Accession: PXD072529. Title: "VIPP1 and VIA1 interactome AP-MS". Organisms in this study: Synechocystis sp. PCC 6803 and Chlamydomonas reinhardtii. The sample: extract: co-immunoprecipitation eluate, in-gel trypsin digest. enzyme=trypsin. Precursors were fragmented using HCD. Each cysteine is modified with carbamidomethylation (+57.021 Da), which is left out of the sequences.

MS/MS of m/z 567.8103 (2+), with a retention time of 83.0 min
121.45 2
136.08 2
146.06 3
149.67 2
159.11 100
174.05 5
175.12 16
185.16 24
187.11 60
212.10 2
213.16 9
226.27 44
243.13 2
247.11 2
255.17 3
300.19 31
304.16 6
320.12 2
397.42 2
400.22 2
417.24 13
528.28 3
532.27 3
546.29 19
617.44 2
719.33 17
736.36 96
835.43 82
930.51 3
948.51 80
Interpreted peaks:
- 175.12: y1
- 304.16: y2
- 417.24: y3
- 546.29: y4
- 736.36: y5
- 835.43: y6
- 948.51: y7
- 187.11: b2
- 300.19: b3
- 400.22: y3-17
- 528.28: y4-18
- 719.33: y5-17
- 930.51: y7-18
- 159.11: a2
- 185.16: internal-VL-28
- 213.16: internal-VL
- 243.13: internal-EL
- 320.12: internal-W[+3.9949]E
- 532.27: internal-LVW[+3.9949]E
Likeliest peptide: SVLVW[+3.9949]ELER
Probability: 90%
Residues whose order the peaks leave open: S1-V2